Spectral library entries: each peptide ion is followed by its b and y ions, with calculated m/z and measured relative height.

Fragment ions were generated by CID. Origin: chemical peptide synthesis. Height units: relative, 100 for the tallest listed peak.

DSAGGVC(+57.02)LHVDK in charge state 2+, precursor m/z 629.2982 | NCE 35
[203.066,3] = b2
[262.140,10] = y2
[274.103,2] = b3
[331.125,5] = b4
[361.208,11] = y3
[386.195,3] = y6++
[388.146,7] = b5
[435.729,3] = y7++
[449.198,2] = b9++
[464.239,6] = y8++
[487.215,10] = b6
[492.750,26] = y9++
[498.267,23] = y4
[528.269,50] = y10++
[556.245,13] = b11++
[571.785,45] = y11++
[611.351,100] = y5
[647.245,6] = b7
[760.329,10] = b8
[771.382,54] = y6
[870.450,40] = y7
[897.388,15] = b9
[927.472,19] = y8
[984.493,31] = y9
[996.457,21] = b10
[1055.530,8] = y10
[1111.484,16] = b11

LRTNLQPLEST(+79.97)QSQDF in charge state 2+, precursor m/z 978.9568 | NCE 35
[409.172,2] = y3
[485.283,3] = b4
[496.204,4] = y4
[598.367,11] = b5
[624.262,2] = y5
[726.426,100] = b6
[731.359,1] = b12++
[774.875,3] = b13++
[805.276,3] = y6
[823.478,4] = b7
[838.904,9] = b14++
[892.308,8] = y7
[896.417,13] = b15++
[922.415,5] = y15++
[936.562,17] = b8
[1021.351,4] = y8
[1065.605,32] = b9
[1134.435,4] = y9
[1152.637,6] = b10
[1231.488,47] = y10
[1359.546,2] = y11
[1461.710,5] = b12
[1472.630,1] = y12
[1548.742,2] = b13
[1687.721,2] = y14

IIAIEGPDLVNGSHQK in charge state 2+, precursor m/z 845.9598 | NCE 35
[275.171,1] = y2
[298.213,10] = b3
[411.297,7] = b4
[412.230,4] = y3
[499.262,3] = y4
[540.339,13] = b5
[547.783,4] = y10++
[556.284,13] = y5
[576.294,10] = y11++
[597.361,9] = b6
[640.815,12] = y12++
[670.327,26] = y6
[697.357,36] = y13++
[708.878,3] = b14++
[732.876,56] = y14++
[769.395,17] = y7
[772.907,2] = b15++
[789.418,16] = y15++
[809.440,16] = b8
[882.479,25] = y8
[922.524,5] = b9
[997.506,5] = y9
[1021.593,11] = b10
[1094.559,46] = y10
[1135.636,10] = b11
[1151.580,100] = y11
[1192.657,2] = b12
[1279.689,4] = b13
[1280.623,40] = y12
[1393.707,7] = y13
[1416.748,5] = b14
[1464.744,7] = y14
[1544.807,1] = b15

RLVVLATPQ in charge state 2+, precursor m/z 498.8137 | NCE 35
[147.076,5] = y1
[244.129,79] = y2
[345.177,28] = y3
[369.261,2] = b3
[416.214,6] = y4
[425.779,3] = b8++
[468.329,8] = b4
[529.298,6] = y5
[581.413,11] = b5
[628.366,2] = y6
[652.450,30] = b6
[753.498,100] = b7
[850.551,5] = b8

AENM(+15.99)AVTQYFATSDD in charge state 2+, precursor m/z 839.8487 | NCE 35
[336.104,5] = y3
[437.151,9] = y4
[462.165,1] = b4
[508.189,9] = y5
[533.202,3] = b5
[632.271,66] = b6
[655.257,22] = y6
[733.319,7] = b7
[818.320,51] = y7
[861.377,20] = b8
[946.379,10] = y8
[1024.440,18] = b9
[1047.427,100] = y9
[1146.495,3] = y10
[1171.509,14] = b10
[1217.532,1] = y11
[1242.546,12] = b11
[1343.594,14] = b12
[1430.626,1] = b13

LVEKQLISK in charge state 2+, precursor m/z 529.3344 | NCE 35
[213.160,21] = b2
[234.145,29] = y2
[342.202,6] = b3
[347.229,13] = y3
[358.737,5] = y6++
[423.258,30] = y7++
[460.313,12] = y4
[470.297,3] = b4
[472.792,56] = y8++
[588.372,27] = y5
[598.356,7] = b5
[711.440,16] = b6
[716.466,37] = y6
[824.524,35] = b7
[845.509,100] = y7
[911.556,12] = b8
[944.578,4] = y8

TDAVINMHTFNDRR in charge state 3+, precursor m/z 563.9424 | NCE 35
[166.114,1] = y2++
[217.082,12] = b2
[288.119,13] = b3
[331.220,2] = y2
[387.187,6] = b4
[473.236,3] = y7++
[492.234,26] = b9++
[500.271,4] = b5
[538.756,4] = y8++
[595.778,25] = y9++
[652.320,100] = y10++
[701.854,40] = y11++
[707.358,1] = y5
[737.373,96] = y12++
[745.355,2] = b7
[758.354,2] = b13++
[794.886,6] = y13++
[1359.600,1] = b12

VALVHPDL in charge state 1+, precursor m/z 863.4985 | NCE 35
[344.182,3] = y3
[383.265,4] = b4
[481.241,18] = y4
[520.324,100] = b5
[580.309,8] = y5
[617.377,4] = b6
[693.393,11] = y6
[732.404,44] = b7